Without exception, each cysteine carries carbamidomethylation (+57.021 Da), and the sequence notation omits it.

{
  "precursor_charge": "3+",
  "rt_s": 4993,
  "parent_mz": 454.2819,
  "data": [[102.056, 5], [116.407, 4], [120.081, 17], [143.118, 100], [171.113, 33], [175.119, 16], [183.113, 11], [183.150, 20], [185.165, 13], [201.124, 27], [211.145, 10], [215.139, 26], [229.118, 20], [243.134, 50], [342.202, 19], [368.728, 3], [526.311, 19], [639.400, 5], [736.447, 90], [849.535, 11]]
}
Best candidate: GLLEVLPLTHIR
Estimated confidence: 0.99
PTMs: none; Chemical formula: C63H109N17O16; Monoisotopic mass: 1359.8238 Da; Precursor neutral mass: 1359.824 Da
Marked peaks:
102.056  imm. E
143.118  a2+
171.113  b2+
175.119  y1+
183.150  int LP-CO
201.124  int EV-CO
211.145  int LP
215.139  int LT
229.118  int EV
243.134  int LE
342.202  int LEV
368.728  y6++
526.311  y4+
639.400  y5+
736.447  y6+
849.535  y7+

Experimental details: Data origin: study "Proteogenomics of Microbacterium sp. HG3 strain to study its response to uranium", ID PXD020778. This one is from Microbacterium sp. Recorded for this sample: strain: HG3. Protein digestion was performed with trypsin. Which instrument? Q Exactive HF.